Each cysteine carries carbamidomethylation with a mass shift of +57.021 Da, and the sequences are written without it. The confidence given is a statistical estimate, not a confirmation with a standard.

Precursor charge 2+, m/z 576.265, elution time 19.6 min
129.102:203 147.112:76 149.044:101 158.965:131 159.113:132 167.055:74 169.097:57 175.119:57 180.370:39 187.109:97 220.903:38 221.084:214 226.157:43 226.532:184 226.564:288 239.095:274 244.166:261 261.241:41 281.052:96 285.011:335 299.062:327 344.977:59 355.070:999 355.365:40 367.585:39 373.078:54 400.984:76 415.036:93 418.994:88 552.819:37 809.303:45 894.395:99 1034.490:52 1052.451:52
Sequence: VSAGDEAYDPK, 99%
PTMs: none | Calculated monoisotopic mass: 1150.5142 Da | Backbone bonds with an ion: 5 of 10 | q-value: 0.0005 | From protein: NAD-binding protein (FOMPIDRAFT_162620, S8F2T9) | Measured neutral mass: 1150.515 Da
Peak assignments:
* 147.112 = y1
* 244.166 = y2
* 894.395 = y8
* 1052.451 = y10
* 187.109 = b2
* 129.102 = y1-18
* 226.157 = y2-18
* 169.097 = b2-18
* 159.113 = a2

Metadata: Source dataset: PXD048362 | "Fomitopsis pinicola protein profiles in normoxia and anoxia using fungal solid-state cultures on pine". The sample comes from Fomitopsis pinicola. The proteins had been digested by trypsin. The peptides were measured on Orbitrap Exploris 480.